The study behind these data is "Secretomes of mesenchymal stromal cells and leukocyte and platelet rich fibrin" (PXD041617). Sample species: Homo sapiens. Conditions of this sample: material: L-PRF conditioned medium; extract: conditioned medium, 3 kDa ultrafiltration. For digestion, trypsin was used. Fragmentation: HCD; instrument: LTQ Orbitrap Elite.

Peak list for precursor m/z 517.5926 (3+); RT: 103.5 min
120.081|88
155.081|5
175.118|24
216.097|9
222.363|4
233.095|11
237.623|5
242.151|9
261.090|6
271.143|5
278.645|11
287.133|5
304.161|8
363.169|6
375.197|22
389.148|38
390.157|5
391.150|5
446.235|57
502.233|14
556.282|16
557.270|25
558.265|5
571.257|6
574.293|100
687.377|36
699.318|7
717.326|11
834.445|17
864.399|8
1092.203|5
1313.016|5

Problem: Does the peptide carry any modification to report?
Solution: No modification to report.

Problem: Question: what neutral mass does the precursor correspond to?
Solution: Subtract 1.00728 from the m/z and multiply the result by 3: 1549.756 Da.

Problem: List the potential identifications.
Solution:
1. MEQISQFLQAAER - near certain, 99%

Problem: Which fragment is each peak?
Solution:
- 175.118: y1 +R
- 304.161: y2 +E
- 375.197: y3 +A
- 446.235: y4 +A
- 574.293: y5 +Q
- 687.377: y6 +L
- 834.445: y7 +F
- 261.090: b2 +ME
- 389.148: b3 +Q
- 502.233: b4 +I
- 717.326: b6 +SQ
- 287.133: y2-NH3
- 556.282: y5-H2O
- 557.270: y5-NH3
- 278.645: y5-H2O^2
- 571.257: b5-H2O
- 699.318: b6-H2O
- 233.095: a2
- 216.097: int. SQ
- 242.151: int. QI
- 120.081: imm F

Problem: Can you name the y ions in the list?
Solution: y1, y2, y3, y4, y5, y6 and y7.

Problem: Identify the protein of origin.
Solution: Transgelin-2 (TAGLN2, P37802), residues 90 to 102.

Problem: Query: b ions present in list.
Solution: b2, b3, b4 and b6.

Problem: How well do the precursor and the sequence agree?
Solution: Error +0.1 ppm vs. calculated m/z 517.5926.